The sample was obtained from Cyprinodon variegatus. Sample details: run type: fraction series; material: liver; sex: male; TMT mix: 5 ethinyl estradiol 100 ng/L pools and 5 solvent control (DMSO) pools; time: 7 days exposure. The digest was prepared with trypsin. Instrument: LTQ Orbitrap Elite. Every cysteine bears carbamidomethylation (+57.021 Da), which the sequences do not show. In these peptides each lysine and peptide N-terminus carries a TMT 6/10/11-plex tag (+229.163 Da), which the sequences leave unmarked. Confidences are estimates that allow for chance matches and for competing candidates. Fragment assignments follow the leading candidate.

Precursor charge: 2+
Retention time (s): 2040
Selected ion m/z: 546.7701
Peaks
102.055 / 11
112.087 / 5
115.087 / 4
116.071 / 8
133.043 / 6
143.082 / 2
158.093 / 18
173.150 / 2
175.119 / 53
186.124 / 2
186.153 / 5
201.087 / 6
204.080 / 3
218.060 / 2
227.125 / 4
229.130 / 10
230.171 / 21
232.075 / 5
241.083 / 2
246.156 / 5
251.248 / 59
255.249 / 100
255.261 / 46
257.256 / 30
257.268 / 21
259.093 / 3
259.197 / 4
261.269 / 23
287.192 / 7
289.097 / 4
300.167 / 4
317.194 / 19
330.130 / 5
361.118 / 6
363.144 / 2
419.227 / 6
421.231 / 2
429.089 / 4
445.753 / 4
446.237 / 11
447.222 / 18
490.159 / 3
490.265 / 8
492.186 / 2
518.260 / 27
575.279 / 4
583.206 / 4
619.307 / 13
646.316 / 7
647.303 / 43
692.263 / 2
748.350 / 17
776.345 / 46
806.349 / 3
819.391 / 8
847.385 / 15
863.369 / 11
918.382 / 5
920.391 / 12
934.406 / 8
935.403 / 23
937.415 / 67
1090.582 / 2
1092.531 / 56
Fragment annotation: 175.119: y_1 +R, 246.156: y_2 +A, 317.194: y_3 +A, 446.237: y_4 +E, 575.279: y_5 +E, 646.316: y_6 +A, 806.349: y_7 +C, 287.192: b_1 +G, 447.222: b_2 +C, 518.260: b_3 +A, 647.303: b_4 +E, 776.345: b_5 +E, 847.385: b_6 +A, 158.093: y_1-17, 229.130: y_2-17, 300.167: y_3-17, 259.197: a_1, 419.227: a_2, 490.265: a_3, 619.307: a_4, 748.350: a_5, 819.391: a_6, 1092.531: prec, 330.130: int. AEE, 361.118: int. CAE, 490.159: int. CAEE, 102.055: imm E, 112.087: imm R-17, 133.043: imm C(cam), 230.171: whole tag
Candidate: GCAEEAAR (high)
Theoretical neutral mass: 1091.5232 Da
Share of listed intensity explained: 49%
Cleavages seen: 7 of 7
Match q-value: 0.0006
Protein match: D-amino-acid oxidase (A0A3Q2DJQ6)
Species: Cyprinodon variegatus
Precursor neutral mass: 1091.526 Da
Order not shown by the fragments: none